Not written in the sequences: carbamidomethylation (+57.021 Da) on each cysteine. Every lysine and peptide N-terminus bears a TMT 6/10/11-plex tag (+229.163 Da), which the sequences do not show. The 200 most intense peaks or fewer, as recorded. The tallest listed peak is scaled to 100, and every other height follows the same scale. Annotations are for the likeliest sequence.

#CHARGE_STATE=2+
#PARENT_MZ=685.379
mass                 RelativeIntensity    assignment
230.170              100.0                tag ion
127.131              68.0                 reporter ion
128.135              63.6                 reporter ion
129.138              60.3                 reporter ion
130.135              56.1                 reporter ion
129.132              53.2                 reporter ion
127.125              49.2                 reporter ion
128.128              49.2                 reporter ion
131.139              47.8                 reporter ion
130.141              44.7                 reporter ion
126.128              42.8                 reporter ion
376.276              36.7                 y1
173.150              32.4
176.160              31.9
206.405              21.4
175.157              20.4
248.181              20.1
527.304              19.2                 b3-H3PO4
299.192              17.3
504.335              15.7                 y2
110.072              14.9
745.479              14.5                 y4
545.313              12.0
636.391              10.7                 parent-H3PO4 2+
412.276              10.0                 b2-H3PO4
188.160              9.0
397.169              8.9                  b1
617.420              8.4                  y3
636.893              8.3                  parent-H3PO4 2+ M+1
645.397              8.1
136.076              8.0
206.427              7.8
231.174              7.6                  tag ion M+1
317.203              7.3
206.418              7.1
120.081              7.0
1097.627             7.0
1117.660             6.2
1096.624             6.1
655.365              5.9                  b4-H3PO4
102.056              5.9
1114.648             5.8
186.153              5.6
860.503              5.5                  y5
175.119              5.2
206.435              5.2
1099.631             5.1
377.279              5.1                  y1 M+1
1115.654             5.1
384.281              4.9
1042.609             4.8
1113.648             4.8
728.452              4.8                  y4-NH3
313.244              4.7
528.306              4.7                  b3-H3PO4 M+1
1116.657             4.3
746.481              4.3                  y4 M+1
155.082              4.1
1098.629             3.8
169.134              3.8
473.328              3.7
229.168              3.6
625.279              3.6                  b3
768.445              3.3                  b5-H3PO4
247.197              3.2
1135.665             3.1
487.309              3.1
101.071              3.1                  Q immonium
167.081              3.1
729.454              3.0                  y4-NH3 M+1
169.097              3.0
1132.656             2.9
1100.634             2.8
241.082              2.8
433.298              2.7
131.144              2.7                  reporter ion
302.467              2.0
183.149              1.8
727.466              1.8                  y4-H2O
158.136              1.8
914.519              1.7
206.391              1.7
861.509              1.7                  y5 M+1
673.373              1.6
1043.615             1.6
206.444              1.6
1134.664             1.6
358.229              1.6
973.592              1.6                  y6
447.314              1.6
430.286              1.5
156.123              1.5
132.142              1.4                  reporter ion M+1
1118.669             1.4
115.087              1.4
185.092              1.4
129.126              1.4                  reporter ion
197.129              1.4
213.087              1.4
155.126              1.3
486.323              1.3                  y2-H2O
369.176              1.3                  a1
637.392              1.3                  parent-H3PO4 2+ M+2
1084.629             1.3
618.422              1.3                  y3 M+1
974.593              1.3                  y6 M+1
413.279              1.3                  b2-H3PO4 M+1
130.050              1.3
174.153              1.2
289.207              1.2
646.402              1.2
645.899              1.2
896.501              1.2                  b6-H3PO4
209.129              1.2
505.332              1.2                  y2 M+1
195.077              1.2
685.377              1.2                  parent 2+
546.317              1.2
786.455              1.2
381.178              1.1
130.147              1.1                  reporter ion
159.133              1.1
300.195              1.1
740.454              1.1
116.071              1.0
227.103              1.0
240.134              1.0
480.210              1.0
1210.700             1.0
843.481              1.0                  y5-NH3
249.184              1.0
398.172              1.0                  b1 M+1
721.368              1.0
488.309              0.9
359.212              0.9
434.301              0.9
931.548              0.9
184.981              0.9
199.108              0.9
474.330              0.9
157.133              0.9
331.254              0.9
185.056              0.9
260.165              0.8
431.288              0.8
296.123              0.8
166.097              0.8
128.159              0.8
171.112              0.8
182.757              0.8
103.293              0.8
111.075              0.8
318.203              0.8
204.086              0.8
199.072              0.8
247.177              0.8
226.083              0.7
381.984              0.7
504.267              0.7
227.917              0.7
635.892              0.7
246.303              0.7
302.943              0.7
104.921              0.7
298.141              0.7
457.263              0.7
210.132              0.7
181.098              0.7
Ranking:
1. S[Phospho]LDQLQK 0.99
Chemical formula: C51[13C]8H103N12[15N]2O20P | Calculated monoisotopic mass: 1368.7420 Da | Intensity explained: 66% | Bonds covered: 6 of 6 | Order not shown by the fragments: none

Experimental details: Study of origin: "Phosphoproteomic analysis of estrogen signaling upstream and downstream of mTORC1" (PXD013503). Derived from Homo sapiens. Sample conditions: strain: MCF-7; material: cells; mixed conditions: estrogen; estrogen plus rapamycin. Measurements were performed with Q Exactive as the instrument.